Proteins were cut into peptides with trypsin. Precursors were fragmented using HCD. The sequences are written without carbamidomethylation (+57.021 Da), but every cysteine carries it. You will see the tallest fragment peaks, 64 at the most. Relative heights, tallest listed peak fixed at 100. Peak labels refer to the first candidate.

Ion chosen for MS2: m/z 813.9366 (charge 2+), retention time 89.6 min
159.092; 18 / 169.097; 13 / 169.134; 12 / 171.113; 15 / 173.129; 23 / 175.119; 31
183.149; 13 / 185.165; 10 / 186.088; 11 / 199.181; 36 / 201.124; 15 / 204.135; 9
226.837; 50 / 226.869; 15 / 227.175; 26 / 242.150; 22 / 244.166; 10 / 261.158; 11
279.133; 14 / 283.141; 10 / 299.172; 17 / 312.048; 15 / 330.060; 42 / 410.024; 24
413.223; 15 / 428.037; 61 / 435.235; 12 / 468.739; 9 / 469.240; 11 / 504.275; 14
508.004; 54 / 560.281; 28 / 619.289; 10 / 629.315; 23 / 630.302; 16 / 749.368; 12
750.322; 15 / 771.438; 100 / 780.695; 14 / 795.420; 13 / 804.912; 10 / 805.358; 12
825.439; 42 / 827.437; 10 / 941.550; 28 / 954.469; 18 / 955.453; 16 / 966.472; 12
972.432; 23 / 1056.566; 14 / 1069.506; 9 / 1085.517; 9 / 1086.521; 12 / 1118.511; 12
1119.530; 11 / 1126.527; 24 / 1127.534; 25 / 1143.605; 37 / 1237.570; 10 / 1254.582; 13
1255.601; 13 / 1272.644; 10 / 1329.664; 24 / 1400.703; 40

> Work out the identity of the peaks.
175.119 y1+ +R
504.275 y4+ +TID
771.438 y7+ +PGI
941.550 y9+ +GL
1056.566 y10+ +D
1143.605 y11+ +S
1272.644 y12+ +E
1329.664 y13+ +G
1400.703 y14+ +A
227.175 b2+ +LI
199.181 a2+
242.150 int(IAG)

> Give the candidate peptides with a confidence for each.
LIAGESDGLPGITIDR, probability 99%

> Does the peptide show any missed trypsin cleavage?
No, none.

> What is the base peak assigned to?
The peak at m/z 771.438 is the ion y7+, which here means the last 7 residues (PGITIDR), charge 1+.

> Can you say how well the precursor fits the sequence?
The expected m/z is 813.9385, making the error -2.3 ppm.

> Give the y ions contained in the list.
y1, y4, y7, y9, y10, y11, y12, y13 and y14.